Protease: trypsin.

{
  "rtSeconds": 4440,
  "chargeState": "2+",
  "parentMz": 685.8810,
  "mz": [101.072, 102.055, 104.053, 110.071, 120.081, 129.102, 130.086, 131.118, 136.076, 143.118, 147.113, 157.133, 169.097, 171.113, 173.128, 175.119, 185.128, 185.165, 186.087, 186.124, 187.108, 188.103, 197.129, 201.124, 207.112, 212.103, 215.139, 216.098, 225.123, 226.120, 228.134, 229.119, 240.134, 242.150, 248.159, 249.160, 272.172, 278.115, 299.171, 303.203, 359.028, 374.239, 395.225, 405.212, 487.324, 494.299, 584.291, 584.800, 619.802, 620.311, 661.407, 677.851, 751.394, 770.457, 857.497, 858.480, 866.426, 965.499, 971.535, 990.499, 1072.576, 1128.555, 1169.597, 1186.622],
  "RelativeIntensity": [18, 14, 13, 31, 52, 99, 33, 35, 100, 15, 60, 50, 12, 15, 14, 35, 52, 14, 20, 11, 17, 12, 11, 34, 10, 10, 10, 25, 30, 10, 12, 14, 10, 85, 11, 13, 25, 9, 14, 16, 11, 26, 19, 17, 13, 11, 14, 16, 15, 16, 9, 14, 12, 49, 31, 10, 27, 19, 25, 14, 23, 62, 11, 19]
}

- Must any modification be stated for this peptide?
  No modification to report.

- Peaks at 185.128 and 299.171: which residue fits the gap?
  The difference is 114.043, which corresponds to asparagine (N), residue mass 114.043.

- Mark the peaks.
  129.102 -> y(1)-H2O, 130.086 -> y(1)-NH3, 147.113 -> y(1), 157.133 -> a(2), 185.128 -> b(2), 228.134 -> int(AGV), 242.150 -> int(LAG), 299.171 -> b(3), 303.203 -> y(3), 374.239 -> y(4), 487.324 -> y(5), 770.457 -> y(7), 857.497 -> y(8), 971.535 -> y(9), 1072.576 -> y(10), 1169.597 -> y(11)-NH3, 1186.622 -> y(11)

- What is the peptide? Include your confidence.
  IANTNSPWLAGVK
Confidence: 0.90